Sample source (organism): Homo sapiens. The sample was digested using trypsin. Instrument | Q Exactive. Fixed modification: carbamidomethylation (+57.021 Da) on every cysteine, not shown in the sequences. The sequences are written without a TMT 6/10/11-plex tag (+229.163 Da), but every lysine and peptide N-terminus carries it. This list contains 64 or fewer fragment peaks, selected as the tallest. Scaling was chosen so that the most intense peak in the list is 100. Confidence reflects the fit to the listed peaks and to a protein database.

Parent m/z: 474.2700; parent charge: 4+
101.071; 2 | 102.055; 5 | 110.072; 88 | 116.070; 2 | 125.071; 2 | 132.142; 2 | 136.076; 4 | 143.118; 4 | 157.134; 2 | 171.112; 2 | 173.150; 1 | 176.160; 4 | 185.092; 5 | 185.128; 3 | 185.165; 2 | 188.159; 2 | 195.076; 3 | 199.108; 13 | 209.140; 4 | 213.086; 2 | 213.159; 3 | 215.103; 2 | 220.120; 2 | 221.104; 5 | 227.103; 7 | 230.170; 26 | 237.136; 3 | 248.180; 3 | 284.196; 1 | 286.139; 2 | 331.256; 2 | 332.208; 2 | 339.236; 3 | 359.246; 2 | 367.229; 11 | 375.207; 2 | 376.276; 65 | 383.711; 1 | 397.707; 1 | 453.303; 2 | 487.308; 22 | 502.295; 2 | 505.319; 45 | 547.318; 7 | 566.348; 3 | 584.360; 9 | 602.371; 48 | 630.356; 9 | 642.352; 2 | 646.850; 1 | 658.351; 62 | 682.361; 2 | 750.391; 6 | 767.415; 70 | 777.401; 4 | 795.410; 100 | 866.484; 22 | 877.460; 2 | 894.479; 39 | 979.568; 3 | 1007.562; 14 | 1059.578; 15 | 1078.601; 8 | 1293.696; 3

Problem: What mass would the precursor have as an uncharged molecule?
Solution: With 1.00728 as the proton mass, (m/z − 1.00728) × 4 = 1893.051 Da.

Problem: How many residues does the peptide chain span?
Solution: It has 12 residues.

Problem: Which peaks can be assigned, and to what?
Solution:
ion	m/z
imm Q	101.071
imm E	102.055
imm H	110.072
imm Y	136.076
int. AV-CO	143.118
int. LA-CO	157.134
int. AV	171.112
int. DP-CO	185.092
int. LA	185.128
int. VL-CO	185.165
int. PE-CO	199.108
int. HV-CO	209.140
int. DP	213.086
int. VL	213.159
int. VD	215.103
int. PE	227.103
intact tag	230.170
int. HV	237.136
int. VLA	284.196
int. AVD	286.139
a1	339.236
y1-NH3	359.246
b1	367.229
y1	376.276
y2-H2O	487.308
a2	502.295
y2	505.319
y3-H2O	584.360
y3	602.371
a3	630.356
b9++	646.850
b3	658.351
a4	767.415
b4-H2O	777.401
b4	795.410
a5	866.484
b5-NH3	877.460
b5	894.479
a6	979.568
b6	1007.562
b7	1078.601

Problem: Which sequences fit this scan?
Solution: HYQHVLAVDPEK
Match confidence: 99%

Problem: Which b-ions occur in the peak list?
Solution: b1, b3, b4, b5, b6, b7 and b9.

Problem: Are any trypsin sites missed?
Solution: None were missed.

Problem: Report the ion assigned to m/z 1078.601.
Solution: m/z 1078.601 = b7; the first 7 residues (HYQHVLA), charge 1+.

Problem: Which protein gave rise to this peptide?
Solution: Amyloid beta precursor like protein 2 (APLP2, Q06481), residues 510 to 521.